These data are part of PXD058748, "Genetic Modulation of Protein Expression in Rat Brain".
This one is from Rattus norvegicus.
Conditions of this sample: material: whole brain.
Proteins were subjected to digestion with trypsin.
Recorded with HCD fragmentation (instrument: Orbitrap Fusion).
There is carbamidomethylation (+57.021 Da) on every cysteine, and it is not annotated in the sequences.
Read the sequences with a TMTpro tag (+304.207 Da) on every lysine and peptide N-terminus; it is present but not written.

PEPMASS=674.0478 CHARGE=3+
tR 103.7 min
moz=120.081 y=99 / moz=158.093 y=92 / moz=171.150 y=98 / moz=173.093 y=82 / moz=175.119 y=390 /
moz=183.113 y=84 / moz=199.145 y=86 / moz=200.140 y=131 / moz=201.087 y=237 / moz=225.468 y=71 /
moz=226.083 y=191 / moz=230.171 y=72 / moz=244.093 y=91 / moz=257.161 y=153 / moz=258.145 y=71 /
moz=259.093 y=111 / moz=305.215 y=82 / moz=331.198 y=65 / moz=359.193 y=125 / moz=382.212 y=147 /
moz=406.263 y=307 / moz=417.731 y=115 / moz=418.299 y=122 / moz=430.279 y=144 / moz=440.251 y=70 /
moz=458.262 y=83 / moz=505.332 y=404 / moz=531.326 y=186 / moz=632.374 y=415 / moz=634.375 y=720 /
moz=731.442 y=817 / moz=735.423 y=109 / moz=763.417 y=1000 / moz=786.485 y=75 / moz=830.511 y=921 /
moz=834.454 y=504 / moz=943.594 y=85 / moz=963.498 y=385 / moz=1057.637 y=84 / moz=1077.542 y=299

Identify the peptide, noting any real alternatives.
TVEEAENIVVTTGVVR
Match confidence: 99%

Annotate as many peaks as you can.
158.093 (y1-NH3), 171.150 (internal VV-CO), 173.093 (internal EA-CO), 175.119 (y1), 199.145 (internal VV), 201.087 (internal EA), 226.083 (internal EN-H2O), 244.093 (internal EN), 257.161 (y2-NH3), 258.145 (internal TGV), 259.093 (internal EE), 305.215 (cleaved tag), 359.193 (internal VTTG), 406.263 (b1), 430.279 (y4), 505.332 (b2), 531.326 (y5), 632.374 (y6), 634.375 (b3), 731.442 (y7), 735.423 (a4), 763.417 (b4), 830.511 (y8), 834.454 (b5), 943.594 (y9), 963.498 (b6), 1057.637 (y10), 1077.542 (b7)